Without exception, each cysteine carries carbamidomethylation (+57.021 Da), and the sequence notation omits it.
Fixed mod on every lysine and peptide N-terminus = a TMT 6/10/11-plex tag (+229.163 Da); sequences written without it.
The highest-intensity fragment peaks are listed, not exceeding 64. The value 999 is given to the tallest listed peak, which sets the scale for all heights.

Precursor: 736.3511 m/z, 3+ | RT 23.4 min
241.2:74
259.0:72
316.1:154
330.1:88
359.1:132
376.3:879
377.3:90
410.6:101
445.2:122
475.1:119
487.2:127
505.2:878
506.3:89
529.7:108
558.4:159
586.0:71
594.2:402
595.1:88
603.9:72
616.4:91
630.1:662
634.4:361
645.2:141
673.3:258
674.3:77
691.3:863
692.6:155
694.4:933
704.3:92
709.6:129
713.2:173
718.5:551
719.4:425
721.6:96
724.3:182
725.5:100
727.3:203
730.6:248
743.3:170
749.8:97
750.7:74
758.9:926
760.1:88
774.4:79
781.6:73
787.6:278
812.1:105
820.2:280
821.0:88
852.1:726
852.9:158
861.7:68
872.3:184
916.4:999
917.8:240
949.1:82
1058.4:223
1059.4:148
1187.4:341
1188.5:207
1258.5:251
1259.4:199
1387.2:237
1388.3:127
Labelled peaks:
  359.1 b1
  376.3 y1
  377.3 y1 M+1
  410.6 y5(2+)
  475.1 y6(2+)
  487.2 y2-H2O
  505.2 y2
  506.3 y2 M+1
  529.7 b8(2+)
  558.4 b3
  594.2 b9(2+)
  630.1 b10(2+)
  634.4 y3
  673.3 y4-H2O
  691.3 y4
  694.4 b11(2+)
  730.6 precursor-H2O(3+)
  743.3 b5
  749.8 b12-H2O(2+)
  758.9 b12(2+)
  787.6 b13(2+) or y12-H2O(2+)
  820.2 y5
  852.1 b14(2+)
  872.3 b6
  916.4 b15(2+)
  949.1 y6
  1058.4 b8
  1059.4 b8 M+1
  1187.4 b9
  1188.5 b9 M+1
  1258.5 b10
  1259.4 b10 M+1
Possible identities:
1. EAQGQEGEEAEEGEEK	0.99
Theoretical neutral mass: 2206.0279 Da
Precursor error: +1.6 ppm
Explained intensity: 72%
Cleavages seen: 12 of 15
Taxon: Mus musculus
Measured neutral mass: 2206.031 Da
Order taken from the database: A2-Q3, G4-Q5, G7-E8

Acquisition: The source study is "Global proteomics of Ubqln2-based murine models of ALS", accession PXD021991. Species in the dataset: Homo sapiens and Mus musculus. Sample details: material: hippocampus; tmt channels: Ubqln2 knockout and wild type littermates mixed; method: TMT10-plex SPS-MS3, Orbitrap Fusion; fraction: 3. The digest was prepared with trypsin. Fragmentation by CID. MS2 resolution: low (0.5 m/z tolerance).